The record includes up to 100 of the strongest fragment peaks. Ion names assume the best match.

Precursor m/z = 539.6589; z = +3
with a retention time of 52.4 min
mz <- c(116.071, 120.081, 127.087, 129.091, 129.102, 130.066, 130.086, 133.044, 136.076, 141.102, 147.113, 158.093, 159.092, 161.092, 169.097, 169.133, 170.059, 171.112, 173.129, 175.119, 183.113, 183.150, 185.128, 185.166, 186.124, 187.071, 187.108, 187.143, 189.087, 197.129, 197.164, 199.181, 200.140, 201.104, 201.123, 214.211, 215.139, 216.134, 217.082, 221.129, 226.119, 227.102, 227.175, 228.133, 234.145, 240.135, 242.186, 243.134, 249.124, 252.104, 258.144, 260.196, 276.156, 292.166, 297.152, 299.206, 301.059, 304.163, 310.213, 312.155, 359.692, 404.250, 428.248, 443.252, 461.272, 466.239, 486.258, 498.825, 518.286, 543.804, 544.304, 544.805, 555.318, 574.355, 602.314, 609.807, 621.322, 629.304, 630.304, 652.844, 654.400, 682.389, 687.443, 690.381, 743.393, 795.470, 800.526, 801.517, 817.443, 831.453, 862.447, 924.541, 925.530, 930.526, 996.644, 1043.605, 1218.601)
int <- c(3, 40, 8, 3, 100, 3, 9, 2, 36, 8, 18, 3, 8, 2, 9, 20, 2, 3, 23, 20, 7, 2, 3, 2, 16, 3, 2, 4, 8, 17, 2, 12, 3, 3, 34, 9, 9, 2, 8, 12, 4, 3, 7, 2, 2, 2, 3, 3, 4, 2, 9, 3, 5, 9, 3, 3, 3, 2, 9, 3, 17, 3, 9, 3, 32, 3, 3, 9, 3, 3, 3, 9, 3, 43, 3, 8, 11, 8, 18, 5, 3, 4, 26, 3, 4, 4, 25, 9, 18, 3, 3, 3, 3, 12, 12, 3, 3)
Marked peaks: 147.113 (y1 +K); 276.156 (y2 +E); 404.250 (y3 +K); 461.272 (y4 +G); 574.355 (y5 +L); 687.443 (y6 +L); 800.526 (y7 +L); 996.644 (y9 +PV); 498.825 (y9²⁺); 292.166 (b2 +YK); 621.322 (b5 +LSE); 359.692 (b6²⁺ +P); 817.443 (b7 +V); 930.526 (b8 +L); 1043.605 (b9 +L); 129.102 (y1-H2O); 130.086 (y1-NH3); 258.144 (y2-H2O); 130.066 (y2-NH3²⁺); 654.400 (y12-H2O²⁺); 299.206 (internal LGK); 310.213 (internal PVL); 428.248 (internal LGKE); 136.076 (imm. Y)
Best candidate: YKLSEPVLLLGKEK (confidence 99%)
Elemental formula: C76H129N17O21; Calculated monoisotopic mass: 1615.9549 Da; Cleavages seen: 10 of 13; Source protein: Small ribosomal subunit protein uS9 (DPMN_006283, A0A9D4MRP1); Protein's organism: Dreissena polymorpha

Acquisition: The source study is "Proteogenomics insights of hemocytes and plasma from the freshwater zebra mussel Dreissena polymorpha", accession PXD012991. Sample source (organism): Dreissena polymorpha. Digestion: trypsin. Instrument for these spectra: Q Exactive.